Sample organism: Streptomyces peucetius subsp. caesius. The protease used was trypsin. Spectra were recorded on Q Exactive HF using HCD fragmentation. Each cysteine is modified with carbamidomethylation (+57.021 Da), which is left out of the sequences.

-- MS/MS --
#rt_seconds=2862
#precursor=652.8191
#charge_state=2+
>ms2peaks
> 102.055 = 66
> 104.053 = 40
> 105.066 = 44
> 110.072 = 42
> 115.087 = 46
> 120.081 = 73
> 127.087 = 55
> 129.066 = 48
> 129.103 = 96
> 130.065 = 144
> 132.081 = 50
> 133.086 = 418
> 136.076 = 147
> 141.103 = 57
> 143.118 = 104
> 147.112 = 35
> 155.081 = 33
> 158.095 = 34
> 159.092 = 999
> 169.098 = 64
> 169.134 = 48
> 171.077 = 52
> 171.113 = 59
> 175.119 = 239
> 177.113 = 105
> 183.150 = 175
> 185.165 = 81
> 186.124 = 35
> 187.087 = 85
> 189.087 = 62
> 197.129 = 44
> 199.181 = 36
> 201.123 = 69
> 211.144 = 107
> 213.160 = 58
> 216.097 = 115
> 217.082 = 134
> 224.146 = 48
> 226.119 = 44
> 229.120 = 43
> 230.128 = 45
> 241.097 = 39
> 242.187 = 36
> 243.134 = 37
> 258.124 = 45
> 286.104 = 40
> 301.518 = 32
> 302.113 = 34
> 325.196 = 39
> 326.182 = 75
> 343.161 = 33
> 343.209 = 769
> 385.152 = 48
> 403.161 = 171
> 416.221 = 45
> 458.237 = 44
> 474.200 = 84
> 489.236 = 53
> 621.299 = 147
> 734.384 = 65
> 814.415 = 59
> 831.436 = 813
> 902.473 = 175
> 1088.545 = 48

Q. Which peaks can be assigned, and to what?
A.
ion	m/z
y(1)	175.119
y(3)	343.209
y(4)	458.237
y(5)	621.299
y(6)	734.384
y(7)	831.436
y(7)++	416.221
y(8)	902.473
y(9)	1088.545
b(2)	217.082
b(3)	403.161
b(4)	474.200
y(1)-NH3	158.095
y(3)-H2O	325.196
y(3)-NH3	326.182
y(7)-NH3	814.415
b(3)-H2O	385.152
a(2)	189.087
AP-CO internal	141.103
AP internal	169.098
PL-CO internal	183.150
PL internal	211.144
WA-CO internal	230.128
WA internal	258.124
DW internal	302.113
PLYD internal	489.236
immonium Y	136.076
immonium W	159.092

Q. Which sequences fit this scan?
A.
1. TDWAPLYDPAR: secure, 99%

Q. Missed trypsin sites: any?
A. None.

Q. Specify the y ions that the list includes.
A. y1, y3, y4, y5, y6, y7, y8 and y9.

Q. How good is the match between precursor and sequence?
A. Calculated m/z: 652.8171; error: +3.0 ppm.

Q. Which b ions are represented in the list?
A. b2, b3 and b4.